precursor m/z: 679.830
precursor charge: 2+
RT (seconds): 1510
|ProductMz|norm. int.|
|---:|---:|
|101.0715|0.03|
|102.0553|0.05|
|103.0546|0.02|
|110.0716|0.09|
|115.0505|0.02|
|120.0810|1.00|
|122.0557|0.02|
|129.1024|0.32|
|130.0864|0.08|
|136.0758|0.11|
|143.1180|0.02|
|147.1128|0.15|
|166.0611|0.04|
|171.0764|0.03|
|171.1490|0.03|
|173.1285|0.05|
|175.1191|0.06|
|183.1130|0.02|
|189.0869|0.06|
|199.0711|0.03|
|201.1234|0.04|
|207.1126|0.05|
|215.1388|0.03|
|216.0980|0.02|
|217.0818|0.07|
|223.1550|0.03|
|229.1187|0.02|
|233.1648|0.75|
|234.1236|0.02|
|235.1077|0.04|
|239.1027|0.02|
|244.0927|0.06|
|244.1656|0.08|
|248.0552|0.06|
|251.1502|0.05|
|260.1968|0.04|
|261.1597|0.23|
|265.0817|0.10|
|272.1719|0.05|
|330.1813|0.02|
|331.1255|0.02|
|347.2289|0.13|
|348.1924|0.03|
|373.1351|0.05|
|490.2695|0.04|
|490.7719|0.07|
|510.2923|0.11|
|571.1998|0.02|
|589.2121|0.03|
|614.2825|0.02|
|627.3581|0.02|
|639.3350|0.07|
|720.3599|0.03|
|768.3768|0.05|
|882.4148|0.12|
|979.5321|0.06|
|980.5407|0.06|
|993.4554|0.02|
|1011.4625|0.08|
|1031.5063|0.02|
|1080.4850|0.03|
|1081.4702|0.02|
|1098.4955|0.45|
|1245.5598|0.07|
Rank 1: LFSENEEYSLK
Posterior probability: 99%
PTMs: none
Explained intensity: 79%
Bonds covered: 10 of 10
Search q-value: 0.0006
Protein: Radical SAM domain protein (Cthe_3076, A3DJZ3)
Residues whose order the peaks leave open: none
Assigned peaks: imm. E = 102.0553 | imm. F = 120.0810 | y1-H2O+ = 129.1024 | y1-NH3+ = 130.0864 | imm. Y = 136.0758 | y1+ = 147.1128 | internal-SL-CO = 173.1285 | internal-SL-H2O = 183.1130 | internal-SE-CO = 189.0869 | internal-SE-H2O = 199.0711 | internal-SL = 201.1234 | internal-FS-CO = 207.1126 | internal-EN-CO = 216.0980 | internal-SE = 217.0818 | a2+ = 233.1648 | internal-FS = 235.1077 | internal-EN = 244.0927 | y2+ = 260.1968 | b2+ = 261.1597 | b3-H2O+ = 330.1813 | internal-SEN = 331.1255 | y3+ = 347.2289 | b3+ = 348.1924 | internal-ENE = 373.1351 | y4+ = 510.2923 | y10-H2O++ = 614.2825 | y5+ = 639.3350 | y6+ = 768.3768 | y7+ = 882.4148 | y8-H2O+ = 993.4554 | y8+ = 1011.4625 | y9-H2O+ = 1080.4850 | y9-NH3+ = 1081.4702 | y9+ = 1098.4955 | y10+ = 1245.5598

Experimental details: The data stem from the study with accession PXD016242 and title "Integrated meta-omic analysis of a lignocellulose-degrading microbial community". Recorded for this sample: organism: SEM1b microbial consortium (Ruminiclostridium thermocellum, Coprothermobacter proteolyticus, Methanothermobacter thermautotrophicus and others); material: cells from culture; medium: spruce cellulose medium; time: 38 h. The proteins had been digested by trypsin. The measurements used Q Exactive as the mass spectrometer and HCD for fragmentation.